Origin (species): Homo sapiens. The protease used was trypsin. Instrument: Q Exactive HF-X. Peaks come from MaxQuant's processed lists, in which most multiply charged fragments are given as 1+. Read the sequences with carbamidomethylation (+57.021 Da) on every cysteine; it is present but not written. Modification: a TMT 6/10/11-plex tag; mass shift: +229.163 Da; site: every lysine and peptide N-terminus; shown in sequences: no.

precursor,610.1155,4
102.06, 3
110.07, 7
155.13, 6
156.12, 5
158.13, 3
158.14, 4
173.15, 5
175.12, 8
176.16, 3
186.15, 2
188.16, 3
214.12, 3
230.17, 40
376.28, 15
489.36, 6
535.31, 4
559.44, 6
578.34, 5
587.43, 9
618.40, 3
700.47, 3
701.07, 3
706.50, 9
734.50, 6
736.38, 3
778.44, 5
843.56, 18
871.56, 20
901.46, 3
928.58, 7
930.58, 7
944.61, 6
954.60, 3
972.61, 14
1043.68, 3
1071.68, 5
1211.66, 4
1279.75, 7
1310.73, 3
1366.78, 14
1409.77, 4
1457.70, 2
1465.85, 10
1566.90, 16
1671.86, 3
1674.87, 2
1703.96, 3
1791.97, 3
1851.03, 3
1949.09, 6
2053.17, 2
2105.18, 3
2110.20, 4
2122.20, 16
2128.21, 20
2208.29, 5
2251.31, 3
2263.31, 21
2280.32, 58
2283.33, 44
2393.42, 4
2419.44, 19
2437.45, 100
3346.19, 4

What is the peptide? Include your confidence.
1. KFHTVSGSKCEIK - 99%

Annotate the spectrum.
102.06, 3 [imm E]
110.07, 7 [imm H]
155.13, 6 [?]
156.12, 5 [?]
158.13, 3 [?]
158.14, 4 [?]
173.15, 5 [?]
175.12, 8 [?]
176.16, 3 [?]
186.15, 2 [?]
188.16, 3 [?]
214.12, 3 [?]
230.17, 40 [cleaved tag]
376.28, 15 [y(1)]
489.36, 6 [y(2)]
535.31, 4 [?]
559.44, 6 [a(1)]
578.34, 5 [?]
587.43, 9 [b(1)]
618.40, 3 [y(3)]
700.47, 3 [?]
701.07, 3 [?]
706.50, 9 [a(2)]
734.50, 6 [b(2)]
736.38, 3 [?]
778.44, 5 [y(4)]
843.56, 18 [a(3)]
871.56, 20 [b(3)]
901.46, 3 [?]
928.58, 7 [?]
930.58, 7 [?]
944.61, 6 [a(4)]
954.60, 3 [b(4)-H2O]
972.61, 14 [b(4)]
1043.68, 3 [a(5)]
1071.68, 5 [b(5)]
1211.66, 4 [?]
1279.75, 7 [y(7)]
1310.73, 3 [?]
1366.78, 14 [y(8)]
1409.77, 4 [?]
1457.70, 2 [?]
1465.85, 10 [y(9)]
1566.90, 16 [y(10)]
1671.86, 3 [?]
1674.87, 2 [?]
1703.96, 3 [y(11)]
1791.97, 3 [?]
1851.03, 3 [y(12)]
1949.09, 6 [b(11)]
2053.17, 2 [?]
2105.18, 3 [?]
2110.20, 4 [?]
2122.20, 16 [?]
2128.21, 20 [?]
2208.29, 5 [?]
2251.31, 3 [?]
2263.31, 21 [?]
2280.32, 58 [?]
2283.33, 44 [?]
2393.42, 4 [?]
2419.44, 19 [?]
2437.45, 100 [p]
3346.19, 4 [?]